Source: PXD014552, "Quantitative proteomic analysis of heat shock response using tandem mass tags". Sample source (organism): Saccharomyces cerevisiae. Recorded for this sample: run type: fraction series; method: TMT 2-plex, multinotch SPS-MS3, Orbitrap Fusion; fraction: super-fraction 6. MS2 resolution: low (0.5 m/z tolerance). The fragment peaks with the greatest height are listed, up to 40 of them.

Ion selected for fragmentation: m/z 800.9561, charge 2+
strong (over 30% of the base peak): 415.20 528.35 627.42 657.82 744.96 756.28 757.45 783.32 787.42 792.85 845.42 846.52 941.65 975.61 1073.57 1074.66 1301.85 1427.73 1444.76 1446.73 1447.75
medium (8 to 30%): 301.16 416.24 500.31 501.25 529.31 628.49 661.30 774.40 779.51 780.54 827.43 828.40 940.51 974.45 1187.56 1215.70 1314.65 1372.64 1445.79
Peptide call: [TMT6plex]-ANIVEALC[Carbamidomethyl]NVIR, probability 99%
Molecular formula: C66[13C]4H122N19[15N]O20S
Matched intensity: 40%
Protein match: E3 ubiquitin-protein ligase TOM1 (TOM1, Q03280)
Position in protein: 670-681
Organism: Saccharomyces cerevisiae
Residues the ladder does not order: N9-R12
Explained peaks: 501.25 (y4) | 661.30 (y5) | 774.40 (y6) | 845.42 (y7) | 974.45 (y8) | 1073.57 (y9) | 301.16 (b1) | 415.20 (b2) | 528.35 (b3) | 627.42 (b4) | 756.28 (b5) | 827.43 (b6) | 940.51 (b7) | 828.40 (y7-NH3) | 500.31 (a3) | 529.31 (b3 M+1) | 757.45 (b5 M+1)